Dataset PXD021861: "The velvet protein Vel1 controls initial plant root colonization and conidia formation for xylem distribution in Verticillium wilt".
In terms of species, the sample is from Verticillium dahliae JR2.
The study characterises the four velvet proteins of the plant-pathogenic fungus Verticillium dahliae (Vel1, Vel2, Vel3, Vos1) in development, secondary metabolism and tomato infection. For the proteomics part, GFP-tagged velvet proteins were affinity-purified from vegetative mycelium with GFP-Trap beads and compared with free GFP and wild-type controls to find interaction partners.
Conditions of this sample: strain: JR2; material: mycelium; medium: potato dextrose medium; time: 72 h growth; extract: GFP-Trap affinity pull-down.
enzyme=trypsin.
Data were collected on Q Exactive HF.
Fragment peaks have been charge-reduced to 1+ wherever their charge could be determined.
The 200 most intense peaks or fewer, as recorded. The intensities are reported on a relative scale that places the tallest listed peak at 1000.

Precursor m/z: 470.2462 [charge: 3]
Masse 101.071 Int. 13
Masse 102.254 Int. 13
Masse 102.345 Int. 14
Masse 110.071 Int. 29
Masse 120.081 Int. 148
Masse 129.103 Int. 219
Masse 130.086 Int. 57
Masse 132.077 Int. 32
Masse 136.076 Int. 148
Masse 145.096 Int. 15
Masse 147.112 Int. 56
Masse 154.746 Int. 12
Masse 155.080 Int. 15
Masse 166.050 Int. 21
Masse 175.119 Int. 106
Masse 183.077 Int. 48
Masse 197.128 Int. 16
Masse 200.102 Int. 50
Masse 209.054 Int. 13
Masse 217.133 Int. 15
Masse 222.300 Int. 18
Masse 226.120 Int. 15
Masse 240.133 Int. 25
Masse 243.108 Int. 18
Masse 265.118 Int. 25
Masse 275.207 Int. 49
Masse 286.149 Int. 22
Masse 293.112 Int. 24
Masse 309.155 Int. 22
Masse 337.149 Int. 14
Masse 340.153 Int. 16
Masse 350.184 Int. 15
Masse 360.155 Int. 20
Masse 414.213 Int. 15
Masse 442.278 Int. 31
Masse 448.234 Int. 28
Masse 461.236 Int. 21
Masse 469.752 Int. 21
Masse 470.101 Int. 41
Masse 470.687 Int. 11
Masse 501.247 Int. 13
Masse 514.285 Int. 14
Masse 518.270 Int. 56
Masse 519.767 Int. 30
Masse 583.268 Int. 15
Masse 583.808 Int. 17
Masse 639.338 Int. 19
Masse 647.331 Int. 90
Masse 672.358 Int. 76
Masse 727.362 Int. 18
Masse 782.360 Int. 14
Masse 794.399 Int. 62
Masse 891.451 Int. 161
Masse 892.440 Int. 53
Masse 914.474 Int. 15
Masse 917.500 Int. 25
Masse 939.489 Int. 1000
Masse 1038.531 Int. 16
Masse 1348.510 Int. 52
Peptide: NQKFPFDQEKK - 0.99
Formula: C64H97N17O19; Matched intensity: 32%; Bond coverage: 7 of 10; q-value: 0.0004; Observed mass: 1407.717 Da
Assigned peaks: {"147.11": "y1", "275.21": "y2", "647.33": "y5", "794.40": "y6", "891.45": "y7", "1038.53": "y8", "519.77": "y8++", "583.81": "y9++", "243.11": "b2", "518.27": "b4", "129.10": "y1-H2O", "130.09": "y1-NH3", "501.25": "b4-NH3", "360.16": "int(PFD)", "101.07": "immonium Q", "120.08": "immonium F"}